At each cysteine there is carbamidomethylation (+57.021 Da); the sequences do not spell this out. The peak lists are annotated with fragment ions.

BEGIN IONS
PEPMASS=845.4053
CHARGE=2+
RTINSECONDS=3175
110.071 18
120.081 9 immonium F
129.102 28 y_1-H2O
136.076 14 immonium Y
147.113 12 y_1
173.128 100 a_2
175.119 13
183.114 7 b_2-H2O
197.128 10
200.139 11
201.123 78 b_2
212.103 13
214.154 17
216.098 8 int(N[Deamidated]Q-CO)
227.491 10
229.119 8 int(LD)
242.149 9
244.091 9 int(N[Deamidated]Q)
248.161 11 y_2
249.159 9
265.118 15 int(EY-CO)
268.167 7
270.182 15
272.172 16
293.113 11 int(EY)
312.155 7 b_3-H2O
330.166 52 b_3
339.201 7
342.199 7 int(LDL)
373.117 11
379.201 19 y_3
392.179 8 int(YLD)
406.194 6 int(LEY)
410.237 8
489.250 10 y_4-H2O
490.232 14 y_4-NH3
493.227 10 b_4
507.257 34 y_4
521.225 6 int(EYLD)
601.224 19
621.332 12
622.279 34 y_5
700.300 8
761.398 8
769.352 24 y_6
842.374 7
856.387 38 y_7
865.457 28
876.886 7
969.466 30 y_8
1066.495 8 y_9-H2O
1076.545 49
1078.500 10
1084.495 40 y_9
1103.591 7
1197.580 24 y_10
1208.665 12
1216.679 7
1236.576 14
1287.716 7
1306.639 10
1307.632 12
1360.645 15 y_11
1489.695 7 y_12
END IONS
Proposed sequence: SLEYLDLSFN[Deamidated]QMTK
Chance of being right: 99%
Modified residues: deamidation on N10 | Error: -0.4 ppm | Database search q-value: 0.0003 | Protein match: Lumican (LUM, Q05443) | Location: 189-202 | Species: Bos taurus | Measured neutral mass: 1688.796 Da

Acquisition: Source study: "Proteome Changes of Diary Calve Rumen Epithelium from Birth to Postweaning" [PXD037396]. The analysed material came from Bos taurus. Sample conditions: strain: Holstein; material: rumen epithelium. The protease here was trypsin. The mass spectrometer used was Q Exactive HF, with HCD as the fragmentation method.